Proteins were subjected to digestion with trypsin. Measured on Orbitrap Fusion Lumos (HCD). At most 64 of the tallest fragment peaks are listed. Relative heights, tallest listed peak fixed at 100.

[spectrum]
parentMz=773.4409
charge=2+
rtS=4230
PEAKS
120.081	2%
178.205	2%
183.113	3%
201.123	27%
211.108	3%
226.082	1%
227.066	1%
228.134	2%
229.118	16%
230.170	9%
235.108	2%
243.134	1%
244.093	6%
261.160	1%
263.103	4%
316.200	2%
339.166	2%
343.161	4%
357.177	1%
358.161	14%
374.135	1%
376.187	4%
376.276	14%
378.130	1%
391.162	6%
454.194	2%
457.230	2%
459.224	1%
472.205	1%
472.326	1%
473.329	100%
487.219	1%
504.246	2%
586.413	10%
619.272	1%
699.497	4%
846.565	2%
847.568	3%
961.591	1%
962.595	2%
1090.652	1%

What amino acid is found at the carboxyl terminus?
Lysine, symbol K.

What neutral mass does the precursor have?
(m/z − 1.00728) × 2 = 1544.867 Da.

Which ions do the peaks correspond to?
376.276: y1 +K[+229.1629]
473.329: y2 +P
586.413: y3 +I
699.497: y4 +L
846.565: y5 +F
961.591: y6 +D
229.118: b2 +DI
358.161: b3 +E
457.230: b4 +V
211.108: b2-18
201.123: a2
228.134: int(VQ)
235.108: int(DF-28)
243.134: int(IE)
244.093: int(QD)
261.160: int(FL)
263.103: int(DF)
339.166: int(EVQ-18)
343.161: int(VQD)
357.177: int(EVQ)
376.187: int(DFL)
391.162: int(QDF)
472.205: int(EVQD)
504.246: int(QDFL)
120.081: imm. F
230.170: cleaved tag

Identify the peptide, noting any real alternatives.
DIEVQDFLIPK[+229.1629] (0.99)

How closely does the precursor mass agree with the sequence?
The expected m/z is 773.4399, making the error +1.3 ppm.

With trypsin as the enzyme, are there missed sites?
Count: 0.

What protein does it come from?
Cytochrome P450 2D9 (Cyp2d9, P11714), residues 384 to 394; the same sequence is also encoded elsewhere (other genes: 3).

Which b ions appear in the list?
b2, b3 and b4.